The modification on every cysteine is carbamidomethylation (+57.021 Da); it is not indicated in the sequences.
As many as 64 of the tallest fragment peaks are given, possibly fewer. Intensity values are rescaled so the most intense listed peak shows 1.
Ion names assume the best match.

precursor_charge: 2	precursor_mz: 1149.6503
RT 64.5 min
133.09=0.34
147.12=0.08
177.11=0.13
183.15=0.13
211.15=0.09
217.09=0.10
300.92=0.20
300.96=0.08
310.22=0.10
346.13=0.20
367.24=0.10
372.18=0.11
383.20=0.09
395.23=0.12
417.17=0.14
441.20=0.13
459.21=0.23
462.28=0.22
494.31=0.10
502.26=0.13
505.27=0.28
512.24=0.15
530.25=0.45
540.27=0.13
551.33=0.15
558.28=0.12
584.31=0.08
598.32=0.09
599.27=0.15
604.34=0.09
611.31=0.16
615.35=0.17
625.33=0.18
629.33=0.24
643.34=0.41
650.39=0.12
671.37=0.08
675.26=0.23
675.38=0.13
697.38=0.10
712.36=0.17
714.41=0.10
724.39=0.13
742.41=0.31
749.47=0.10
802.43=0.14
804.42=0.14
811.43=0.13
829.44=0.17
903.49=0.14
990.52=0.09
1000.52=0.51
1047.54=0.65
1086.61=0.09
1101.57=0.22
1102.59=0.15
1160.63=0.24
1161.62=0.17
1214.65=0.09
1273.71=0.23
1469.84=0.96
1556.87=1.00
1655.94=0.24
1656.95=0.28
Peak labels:
147.12,y1
505.27,y5
604.34,y6
675.38,y7
804.42,y8
903.49,y9
990.52,y10
1047.54,y11
1160.63,y12
1273.71,y13
1469.84,y15
1556.87,y16
1655.94,y17
530.25,b5
643.34,b6
742.41,b7
829.44,b8
383.20,b4-H2O
512.24,b5-H2O
625.33,b6-H2O
724.39,b7-H2O
811.43,b8-H2O
502.26,a5
615.35,a6
714.41,a7
217.09,int. SE
310.22,int. PVL
346.13,int. SEE
372.18,int. EEL
417.17,int. ASEE
459.21,int. SEEL
1656.95,y17 isotope
Call: LASEELVSPVLIGSVEAVSEAAK
Match confidence: fairly high
Modified residues: none
Chemical formula: C101H172N24O36
Matched intensity: 61%
Bond coverage: 14 of 22
Protein match: Phosphate acetyltransferase (pta, A0A2R8A322)
Protein positions: 35-57
Taxon: Carnobacterium divergens
Measured neutral mass: 2297.286 Da

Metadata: Conditions of this sample: material: bacterial cells; medium: meat simulation medium; time: exponential growth phase. Protease for the digest: trypsin. Recorded with HCD fragmentation (instrument: Q Exactive HF-X).